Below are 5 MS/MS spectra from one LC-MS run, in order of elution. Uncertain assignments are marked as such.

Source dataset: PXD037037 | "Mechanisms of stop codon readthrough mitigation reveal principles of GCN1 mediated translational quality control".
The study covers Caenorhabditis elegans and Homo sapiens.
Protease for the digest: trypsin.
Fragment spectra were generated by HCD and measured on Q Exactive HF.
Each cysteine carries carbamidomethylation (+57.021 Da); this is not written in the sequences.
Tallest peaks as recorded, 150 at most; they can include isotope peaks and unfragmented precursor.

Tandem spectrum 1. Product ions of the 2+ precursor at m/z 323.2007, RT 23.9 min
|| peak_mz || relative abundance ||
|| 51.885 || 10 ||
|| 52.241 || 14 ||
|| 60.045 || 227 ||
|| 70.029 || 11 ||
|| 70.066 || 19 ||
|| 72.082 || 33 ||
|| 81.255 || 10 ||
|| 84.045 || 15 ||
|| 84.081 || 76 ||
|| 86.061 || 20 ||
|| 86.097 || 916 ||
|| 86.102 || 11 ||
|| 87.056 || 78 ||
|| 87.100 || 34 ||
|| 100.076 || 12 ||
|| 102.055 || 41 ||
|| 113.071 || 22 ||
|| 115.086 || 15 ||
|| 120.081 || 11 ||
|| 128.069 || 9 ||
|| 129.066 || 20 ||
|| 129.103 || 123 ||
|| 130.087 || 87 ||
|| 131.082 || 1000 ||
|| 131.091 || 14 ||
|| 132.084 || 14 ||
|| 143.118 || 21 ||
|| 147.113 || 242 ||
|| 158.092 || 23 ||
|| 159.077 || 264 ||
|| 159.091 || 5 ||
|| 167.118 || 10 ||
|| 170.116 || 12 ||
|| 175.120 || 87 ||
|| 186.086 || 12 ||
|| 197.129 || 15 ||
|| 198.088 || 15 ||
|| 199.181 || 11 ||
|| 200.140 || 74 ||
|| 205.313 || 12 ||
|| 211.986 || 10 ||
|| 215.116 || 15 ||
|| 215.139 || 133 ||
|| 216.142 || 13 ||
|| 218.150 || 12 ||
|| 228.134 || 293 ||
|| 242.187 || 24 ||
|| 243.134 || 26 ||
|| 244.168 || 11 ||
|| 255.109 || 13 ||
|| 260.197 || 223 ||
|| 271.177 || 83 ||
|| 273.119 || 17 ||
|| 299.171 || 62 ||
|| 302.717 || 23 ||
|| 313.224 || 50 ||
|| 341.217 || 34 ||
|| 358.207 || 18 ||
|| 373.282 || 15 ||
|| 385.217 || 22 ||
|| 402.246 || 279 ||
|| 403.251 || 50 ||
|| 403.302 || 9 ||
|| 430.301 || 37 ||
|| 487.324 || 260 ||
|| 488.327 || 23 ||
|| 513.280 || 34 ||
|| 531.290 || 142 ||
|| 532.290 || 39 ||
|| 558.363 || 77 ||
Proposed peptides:
  SAGGIIK (prob. 0.95)
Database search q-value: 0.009
Protein: Peptidase_M13_N domain-containing protein (nep-17, O45569)
Residues whose order the peaks leave open: none
Marked peaks: 147.11 -> y1, 260.20 -> y2, 373.28 -> y3, 430.30 -> y4, 487.32 -> y5, 244.17 -> y5 2+, 558.36 -> y6, 159.08 -> b2, 273.12 -> b4, 129.10 -> y1-H2O, 130.09 -> y1-NH3, 242.19 -> y2-H2O, 198.09 -> b3-H2O, 255.11 -> b4-H2O, 60.05 -> a1, 131.08 -> a2, 129.07 -> internal AG, 186.09 -> internal AGG, 228.13 -> internal GGI, 299.17 -> internal AGGI, 341.22 -> internal GGII, 84.08 -> imm K-NH3, 86.10 -> imm L/I, 87.10 -> imm L/I isotope, 131.09 -> y1-NH3 isotope, 132.08 -> a2 isotope, 488.33 -> y5 isotope

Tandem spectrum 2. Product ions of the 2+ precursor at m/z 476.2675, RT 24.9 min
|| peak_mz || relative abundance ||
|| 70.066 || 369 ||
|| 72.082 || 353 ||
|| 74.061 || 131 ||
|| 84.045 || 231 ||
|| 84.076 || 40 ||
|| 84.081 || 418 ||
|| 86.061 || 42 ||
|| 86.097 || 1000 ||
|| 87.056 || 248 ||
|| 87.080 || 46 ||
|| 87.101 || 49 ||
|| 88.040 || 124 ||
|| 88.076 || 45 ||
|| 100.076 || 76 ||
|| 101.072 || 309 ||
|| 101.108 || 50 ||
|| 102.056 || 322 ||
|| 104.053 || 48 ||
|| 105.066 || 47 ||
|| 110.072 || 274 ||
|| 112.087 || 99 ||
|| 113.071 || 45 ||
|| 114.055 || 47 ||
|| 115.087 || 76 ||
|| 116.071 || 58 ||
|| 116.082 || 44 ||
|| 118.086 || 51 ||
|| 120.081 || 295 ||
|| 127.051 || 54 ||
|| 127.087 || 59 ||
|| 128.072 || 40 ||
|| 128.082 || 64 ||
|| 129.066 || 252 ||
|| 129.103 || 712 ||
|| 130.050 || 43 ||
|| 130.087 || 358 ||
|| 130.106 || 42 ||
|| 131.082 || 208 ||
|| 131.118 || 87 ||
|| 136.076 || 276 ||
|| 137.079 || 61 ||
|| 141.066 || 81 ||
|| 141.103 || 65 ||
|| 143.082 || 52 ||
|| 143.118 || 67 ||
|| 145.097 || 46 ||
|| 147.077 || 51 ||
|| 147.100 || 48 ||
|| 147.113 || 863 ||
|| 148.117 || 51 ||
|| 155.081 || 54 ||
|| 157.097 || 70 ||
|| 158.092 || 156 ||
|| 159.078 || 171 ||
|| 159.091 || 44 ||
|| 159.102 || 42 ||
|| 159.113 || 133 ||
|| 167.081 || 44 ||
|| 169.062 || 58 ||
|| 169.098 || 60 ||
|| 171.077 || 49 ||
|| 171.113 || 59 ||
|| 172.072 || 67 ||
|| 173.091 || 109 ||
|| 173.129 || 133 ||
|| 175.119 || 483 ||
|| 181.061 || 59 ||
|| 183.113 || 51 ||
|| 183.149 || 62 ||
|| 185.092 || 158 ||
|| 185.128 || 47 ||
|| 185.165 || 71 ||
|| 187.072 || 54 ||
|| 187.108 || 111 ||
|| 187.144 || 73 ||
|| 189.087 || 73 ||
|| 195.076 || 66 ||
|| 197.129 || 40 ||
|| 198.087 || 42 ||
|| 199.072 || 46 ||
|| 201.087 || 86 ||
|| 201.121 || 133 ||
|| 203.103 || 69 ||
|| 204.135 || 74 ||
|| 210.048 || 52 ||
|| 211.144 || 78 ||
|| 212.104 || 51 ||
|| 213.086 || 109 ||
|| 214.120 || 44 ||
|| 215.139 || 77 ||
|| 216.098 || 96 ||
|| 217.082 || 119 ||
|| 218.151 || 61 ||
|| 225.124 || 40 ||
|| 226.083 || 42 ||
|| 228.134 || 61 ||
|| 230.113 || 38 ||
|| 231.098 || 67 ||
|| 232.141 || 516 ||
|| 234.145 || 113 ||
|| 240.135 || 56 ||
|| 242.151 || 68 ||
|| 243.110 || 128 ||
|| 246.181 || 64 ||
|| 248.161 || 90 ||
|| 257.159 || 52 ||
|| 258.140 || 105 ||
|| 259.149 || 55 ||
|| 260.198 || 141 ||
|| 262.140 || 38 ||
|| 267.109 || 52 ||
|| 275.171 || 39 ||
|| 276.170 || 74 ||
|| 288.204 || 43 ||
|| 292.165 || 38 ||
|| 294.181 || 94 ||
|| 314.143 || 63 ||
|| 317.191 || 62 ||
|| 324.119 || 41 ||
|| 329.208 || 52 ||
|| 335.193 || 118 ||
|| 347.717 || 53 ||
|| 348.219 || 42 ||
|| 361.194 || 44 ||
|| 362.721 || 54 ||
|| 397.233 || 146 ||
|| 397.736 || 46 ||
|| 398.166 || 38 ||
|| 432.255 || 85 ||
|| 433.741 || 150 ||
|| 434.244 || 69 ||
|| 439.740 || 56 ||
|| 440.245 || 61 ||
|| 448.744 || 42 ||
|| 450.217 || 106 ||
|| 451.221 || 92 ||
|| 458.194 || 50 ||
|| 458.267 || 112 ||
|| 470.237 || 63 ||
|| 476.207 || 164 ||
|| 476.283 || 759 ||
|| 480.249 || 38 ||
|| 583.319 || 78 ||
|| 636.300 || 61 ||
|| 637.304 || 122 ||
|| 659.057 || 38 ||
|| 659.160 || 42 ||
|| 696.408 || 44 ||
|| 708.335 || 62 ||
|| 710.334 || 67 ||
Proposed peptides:
  ASPLIHEGK (prob. 0.50)
Marked peaks: 147.11 -> y1, 204.14 -> y2, 470.24 -> y4, 583.32 -> y5, 292.17 -> y5 2+, 696.41 -> y6, 397.23 -> y7 2+, 159.08 -> b2, 129.10 -> y1-H2O, 130.09 -> y1-NH3, 187.11 -> y2-NH3, 141.07 -> b2-H2O, 131.08 -> a2, 228.13 -> a3, 70.07 -> imm P, 84.05 -> imm E-H2O, 84.08 -> imm K-NH3, 86.10 -> imm L/I, 101.11 -> imm K, 102.06 -> imm E, 110.07 -> imm H, 87.10 -> imm L/I isotope, 130.11 -> y1-H2O isotope, 148.12 -> y1 isotope, 397.74 -> y7 2+ isotope
Likely interfering peptide: AGNAWDSTK, charge 2, m/z 475.22; its peaks: 129.07 -> b2, 243.11 -> b3, 248.16 -> y2, 335.19 -> y3, 450.22 -> y4, 636.30 -> y5

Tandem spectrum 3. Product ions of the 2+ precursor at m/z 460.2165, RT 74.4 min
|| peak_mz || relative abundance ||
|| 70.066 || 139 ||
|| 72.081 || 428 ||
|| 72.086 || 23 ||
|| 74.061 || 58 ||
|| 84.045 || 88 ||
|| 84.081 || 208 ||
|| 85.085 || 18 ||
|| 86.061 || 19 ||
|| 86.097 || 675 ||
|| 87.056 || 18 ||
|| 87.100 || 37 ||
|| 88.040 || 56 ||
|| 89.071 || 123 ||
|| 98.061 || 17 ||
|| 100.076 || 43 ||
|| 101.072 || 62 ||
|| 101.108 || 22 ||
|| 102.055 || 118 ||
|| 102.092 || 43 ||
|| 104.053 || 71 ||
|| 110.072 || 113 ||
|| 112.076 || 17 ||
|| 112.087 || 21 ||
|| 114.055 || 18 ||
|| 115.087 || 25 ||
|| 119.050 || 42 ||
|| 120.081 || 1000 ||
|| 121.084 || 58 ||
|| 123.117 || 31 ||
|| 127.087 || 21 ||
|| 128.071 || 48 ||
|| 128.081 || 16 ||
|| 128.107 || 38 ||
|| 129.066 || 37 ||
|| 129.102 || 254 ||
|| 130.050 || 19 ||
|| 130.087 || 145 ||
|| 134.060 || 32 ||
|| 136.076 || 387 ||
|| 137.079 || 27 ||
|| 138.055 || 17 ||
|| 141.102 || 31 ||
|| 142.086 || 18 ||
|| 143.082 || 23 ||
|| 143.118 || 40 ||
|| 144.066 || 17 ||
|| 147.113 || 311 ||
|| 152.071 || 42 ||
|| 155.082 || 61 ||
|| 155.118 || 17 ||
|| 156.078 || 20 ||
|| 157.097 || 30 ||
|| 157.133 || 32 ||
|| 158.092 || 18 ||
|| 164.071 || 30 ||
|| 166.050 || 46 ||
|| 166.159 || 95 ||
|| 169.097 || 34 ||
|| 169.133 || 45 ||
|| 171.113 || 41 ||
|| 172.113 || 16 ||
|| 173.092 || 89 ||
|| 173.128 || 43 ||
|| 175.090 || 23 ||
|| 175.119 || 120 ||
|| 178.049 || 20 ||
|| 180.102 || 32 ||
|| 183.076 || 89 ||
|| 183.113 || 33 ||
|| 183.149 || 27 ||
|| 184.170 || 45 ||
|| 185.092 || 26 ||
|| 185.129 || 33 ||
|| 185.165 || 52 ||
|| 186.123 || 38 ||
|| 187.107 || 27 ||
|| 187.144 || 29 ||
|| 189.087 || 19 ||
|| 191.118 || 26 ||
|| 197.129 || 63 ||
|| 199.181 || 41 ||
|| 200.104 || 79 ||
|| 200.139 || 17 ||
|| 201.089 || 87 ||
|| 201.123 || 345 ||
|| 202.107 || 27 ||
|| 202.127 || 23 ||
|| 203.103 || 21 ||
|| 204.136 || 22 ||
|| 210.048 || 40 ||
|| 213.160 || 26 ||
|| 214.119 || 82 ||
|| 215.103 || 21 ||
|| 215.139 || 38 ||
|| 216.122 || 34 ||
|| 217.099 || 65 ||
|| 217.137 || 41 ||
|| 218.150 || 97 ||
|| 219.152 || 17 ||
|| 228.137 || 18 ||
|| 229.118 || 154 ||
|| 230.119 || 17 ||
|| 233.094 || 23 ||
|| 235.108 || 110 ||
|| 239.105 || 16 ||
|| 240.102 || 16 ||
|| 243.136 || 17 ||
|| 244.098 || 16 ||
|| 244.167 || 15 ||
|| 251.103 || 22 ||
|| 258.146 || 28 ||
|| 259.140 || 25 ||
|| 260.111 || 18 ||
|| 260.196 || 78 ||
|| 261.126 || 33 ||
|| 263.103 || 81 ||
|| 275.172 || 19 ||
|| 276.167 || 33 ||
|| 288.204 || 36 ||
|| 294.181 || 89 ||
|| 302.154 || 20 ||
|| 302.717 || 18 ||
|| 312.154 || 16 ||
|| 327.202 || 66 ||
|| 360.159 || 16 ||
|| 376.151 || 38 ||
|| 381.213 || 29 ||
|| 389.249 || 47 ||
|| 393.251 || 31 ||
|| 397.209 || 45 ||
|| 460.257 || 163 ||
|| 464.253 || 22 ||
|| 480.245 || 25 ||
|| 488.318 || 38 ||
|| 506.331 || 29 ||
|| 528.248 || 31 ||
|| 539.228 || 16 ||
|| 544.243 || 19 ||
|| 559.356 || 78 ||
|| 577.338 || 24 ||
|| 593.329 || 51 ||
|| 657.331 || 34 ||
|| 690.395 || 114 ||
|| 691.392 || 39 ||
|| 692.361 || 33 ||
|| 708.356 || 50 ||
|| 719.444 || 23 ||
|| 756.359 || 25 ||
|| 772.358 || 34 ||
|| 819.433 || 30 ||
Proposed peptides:
  FDLM(+15.99)YSK (prob. 0.30)
Marked peaks: 147.11 -> y1, 397.21 -> y3, 544.24 -> y4, 657.33 -> y5, 772.36 -> y6, 263.10 -> b2, 129.10 -> y1-H2O, 130.09 -> y1-NH3, 480.25 -> y4-CH4SO, 593.33 -> y5-CH4SO, 708.36 -> y6-CH4SO, 235.11 -> a2, 84.08 -> imm K-NH3, 86.10 -> imm L/I, 88.04 -> imm D, 101.11 -> imm K, 104.05 -> imm M, 120.08 -> imm F, 136.08 -> imm Y, 85.09 -> imm K-NH3 isotope, 87.10 -> imm L/I isotope, 121.08 -> imm F isotope, 137.08 -> imm Y isotope
Likely interfering peptide: VEMAVLTR, charge 2, m/z 459.76; its peaks: 175.12 -> y1, 229.12 -> b2, 276.17 -> y2, 360.16 -> b3, 389.25 -> y3, 488.32 -> y4, 559.36 -> y5, 690.40 -> y6

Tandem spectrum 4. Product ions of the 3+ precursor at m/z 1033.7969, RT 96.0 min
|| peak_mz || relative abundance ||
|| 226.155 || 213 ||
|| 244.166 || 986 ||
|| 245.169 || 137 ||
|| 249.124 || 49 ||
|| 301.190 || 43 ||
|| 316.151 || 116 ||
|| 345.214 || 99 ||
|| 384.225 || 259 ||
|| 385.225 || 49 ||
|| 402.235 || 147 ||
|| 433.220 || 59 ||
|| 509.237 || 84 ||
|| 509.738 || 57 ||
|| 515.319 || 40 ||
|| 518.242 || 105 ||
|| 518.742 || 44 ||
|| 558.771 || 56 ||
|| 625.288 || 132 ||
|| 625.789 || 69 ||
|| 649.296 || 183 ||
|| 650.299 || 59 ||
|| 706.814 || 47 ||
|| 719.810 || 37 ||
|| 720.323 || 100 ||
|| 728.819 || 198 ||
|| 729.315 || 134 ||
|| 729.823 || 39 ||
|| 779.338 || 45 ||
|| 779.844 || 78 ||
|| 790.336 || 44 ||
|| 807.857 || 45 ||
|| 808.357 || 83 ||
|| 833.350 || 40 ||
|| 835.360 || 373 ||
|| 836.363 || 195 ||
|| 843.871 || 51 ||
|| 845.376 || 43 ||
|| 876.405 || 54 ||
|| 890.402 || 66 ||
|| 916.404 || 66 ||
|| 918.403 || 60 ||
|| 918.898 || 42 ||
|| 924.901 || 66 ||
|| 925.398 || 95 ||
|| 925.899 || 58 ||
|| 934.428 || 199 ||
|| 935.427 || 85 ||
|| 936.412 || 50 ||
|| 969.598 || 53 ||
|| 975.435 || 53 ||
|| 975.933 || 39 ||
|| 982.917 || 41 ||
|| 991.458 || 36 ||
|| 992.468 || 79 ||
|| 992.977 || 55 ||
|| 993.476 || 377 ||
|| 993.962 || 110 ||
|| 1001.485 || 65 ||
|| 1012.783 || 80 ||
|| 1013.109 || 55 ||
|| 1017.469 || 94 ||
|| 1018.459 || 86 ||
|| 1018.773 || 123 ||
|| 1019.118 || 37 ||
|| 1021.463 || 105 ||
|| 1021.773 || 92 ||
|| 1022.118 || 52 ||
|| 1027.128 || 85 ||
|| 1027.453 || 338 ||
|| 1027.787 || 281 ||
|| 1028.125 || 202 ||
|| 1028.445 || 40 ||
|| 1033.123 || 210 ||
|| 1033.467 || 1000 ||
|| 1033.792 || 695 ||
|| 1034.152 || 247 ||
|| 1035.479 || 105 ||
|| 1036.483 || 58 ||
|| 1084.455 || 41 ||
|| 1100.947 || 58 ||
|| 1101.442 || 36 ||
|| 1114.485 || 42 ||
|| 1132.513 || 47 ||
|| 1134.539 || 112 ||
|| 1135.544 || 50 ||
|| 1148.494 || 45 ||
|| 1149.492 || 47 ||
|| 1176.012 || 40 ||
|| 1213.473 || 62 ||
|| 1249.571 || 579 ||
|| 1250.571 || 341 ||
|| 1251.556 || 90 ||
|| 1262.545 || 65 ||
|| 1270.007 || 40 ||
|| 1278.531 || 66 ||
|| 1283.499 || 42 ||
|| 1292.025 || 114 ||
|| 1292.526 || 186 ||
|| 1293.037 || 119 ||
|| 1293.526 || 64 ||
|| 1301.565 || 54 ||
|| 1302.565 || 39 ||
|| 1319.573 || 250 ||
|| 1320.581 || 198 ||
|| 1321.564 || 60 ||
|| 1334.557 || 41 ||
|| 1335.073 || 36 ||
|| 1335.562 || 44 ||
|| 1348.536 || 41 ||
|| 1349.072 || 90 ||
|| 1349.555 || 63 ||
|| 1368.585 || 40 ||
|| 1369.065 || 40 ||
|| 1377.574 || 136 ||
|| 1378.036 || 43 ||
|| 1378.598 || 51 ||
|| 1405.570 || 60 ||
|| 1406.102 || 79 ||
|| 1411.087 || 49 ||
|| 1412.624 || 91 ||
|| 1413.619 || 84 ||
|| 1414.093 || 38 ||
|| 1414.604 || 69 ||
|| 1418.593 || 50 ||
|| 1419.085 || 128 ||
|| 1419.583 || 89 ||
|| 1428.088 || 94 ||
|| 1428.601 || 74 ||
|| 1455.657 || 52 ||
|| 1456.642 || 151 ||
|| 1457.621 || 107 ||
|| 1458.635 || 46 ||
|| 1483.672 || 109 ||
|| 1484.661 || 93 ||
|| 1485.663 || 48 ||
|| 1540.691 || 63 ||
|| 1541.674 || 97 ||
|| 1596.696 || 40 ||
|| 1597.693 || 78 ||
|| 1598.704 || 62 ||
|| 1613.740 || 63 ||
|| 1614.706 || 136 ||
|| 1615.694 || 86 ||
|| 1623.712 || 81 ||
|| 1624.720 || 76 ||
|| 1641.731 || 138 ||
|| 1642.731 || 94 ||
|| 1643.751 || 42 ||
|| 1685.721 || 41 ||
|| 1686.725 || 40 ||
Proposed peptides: no peptide assigned

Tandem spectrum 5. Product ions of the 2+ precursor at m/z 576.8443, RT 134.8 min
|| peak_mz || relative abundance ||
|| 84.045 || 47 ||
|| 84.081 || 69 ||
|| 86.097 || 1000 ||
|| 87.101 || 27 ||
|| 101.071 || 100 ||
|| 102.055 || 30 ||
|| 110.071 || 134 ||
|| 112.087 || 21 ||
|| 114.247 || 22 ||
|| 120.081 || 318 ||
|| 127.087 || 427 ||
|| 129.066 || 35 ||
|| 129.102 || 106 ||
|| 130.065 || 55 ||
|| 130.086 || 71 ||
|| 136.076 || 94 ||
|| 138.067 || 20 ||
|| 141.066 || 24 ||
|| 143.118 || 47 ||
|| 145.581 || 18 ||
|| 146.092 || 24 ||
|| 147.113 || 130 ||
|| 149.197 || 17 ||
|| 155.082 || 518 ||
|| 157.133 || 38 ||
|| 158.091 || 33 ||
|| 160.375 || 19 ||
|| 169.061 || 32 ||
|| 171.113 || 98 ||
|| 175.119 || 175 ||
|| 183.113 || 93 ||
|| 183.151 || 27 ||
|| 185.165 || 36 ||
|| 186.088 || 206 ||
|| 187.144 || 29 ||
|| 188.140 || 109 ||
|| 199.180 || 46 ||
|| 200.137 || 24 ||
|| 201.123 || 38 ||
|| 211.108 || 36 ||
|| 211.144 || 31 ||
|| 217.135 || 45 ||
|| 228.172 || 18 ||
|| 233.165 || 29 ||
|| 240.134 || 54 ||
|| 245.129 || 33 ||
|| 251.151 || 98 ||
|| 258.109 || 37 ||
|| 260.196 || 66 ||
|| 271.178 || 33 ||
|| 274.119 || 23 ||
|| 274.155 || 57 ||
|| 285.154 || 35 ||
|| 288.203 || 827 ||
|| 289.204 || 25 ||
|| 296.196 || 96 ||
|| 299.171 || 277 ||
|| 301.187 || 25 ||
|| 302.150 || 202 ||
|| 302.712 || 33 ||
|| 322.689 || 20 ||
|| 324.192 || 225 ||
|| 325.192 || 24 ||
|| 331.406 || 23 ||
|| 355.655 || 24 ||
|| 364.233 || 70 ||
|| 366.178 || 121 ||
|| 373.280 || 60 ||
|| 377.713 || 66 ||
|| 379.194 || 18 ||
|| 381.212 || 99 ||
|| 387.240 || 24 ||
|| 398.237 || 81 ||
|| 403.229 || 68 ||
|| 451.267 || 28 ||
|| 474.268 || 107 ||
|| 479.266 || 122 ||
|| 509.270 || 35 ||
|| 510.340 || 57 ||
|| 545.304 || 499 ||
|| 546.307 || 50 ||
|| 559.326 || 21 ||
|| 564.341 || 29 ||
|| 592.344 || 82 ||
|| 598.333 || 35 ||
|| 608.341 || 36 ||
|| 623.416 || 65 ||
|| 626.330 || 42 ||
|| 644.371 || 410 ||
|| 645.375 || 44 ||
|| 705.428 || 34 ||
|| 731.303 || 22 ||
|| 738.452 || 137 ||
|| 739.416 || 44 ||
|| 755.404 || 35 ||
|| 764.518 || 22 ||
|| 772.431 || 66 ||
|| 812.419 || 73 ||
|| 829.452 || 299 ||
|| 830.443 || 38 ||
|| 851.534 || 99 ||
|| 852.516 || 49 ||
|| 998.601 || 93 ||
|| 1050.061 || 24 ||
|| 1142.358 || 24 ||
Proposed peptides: not identified